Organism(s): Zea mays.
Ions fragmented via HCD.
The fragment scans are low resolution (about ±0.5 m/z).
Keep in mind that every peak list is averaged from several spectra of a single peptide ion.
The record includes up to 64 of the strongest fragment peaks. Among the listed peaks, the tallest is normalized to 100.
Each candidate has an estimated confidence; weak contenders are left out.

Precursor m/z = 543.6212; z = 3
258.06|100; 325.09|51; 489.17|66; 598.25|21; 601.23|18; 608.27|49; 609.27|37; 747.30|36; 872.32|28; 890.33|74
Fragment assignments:
  325.09 b3-H2O
  489.17 y4
  598.25 a6
  601.23 y5-NH3
  608.27 b6-H2O
  872.32 y9-H2O
  890.33 y9
Proposed sequence: QVDIIGLGSGAEVDQK - 60%